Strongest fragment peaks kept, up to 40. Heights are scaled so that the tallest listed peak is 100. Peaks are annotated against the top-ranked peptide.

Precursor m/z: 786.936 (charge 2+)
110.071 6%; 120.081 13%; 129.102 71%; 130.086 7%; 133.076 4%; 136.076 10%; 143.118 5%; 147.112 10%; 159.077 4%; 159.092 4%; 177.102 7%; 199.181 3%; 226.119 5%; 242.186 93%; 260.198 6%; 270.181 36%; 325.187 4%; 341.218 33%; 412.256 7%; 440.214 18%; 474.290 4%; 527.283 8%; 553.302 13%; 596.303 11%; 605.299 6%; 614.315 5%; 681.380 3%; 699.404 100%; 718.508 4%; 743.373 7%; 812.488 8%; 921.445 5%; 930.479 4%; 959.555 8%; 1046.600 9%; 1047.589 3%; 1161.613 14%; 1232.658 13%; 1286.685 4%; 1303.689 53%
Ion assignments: 120.081 imm F; 129.102 a1; 130.086 y1-NH3; 147.112 y1; 226.119 int. PQ; 242.186 a2; 260.198 y2; 270.181 b2; 325.187 int. PQV; 341.218 b3; 412.256 b4; 440.214 int. PQVD; 474.290 y4; 527.283 b5; 553.302 int. PQVDI; 596.303 b6-H2O; 614.315 b6; 699.404 y6; 743.373 b7-H2O; 812.488 y7; 959.555 y8; 1161.613 y10; 1232.658 y11; 1303.689 y12
Call: (+57.02)-VIAADSFIPQVDIK, 0.70
Neutral mass: 1571.857 Da

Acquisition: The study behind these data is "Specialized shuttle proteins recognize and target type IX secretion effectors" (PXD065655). The analysed material came from Flavobacterium johnsoniae. Digestion of the proteins employed trypsin. MS/MS acquired on Q Exactive Plus. The software merged each recognised isotope cluster into one peak at charge 1.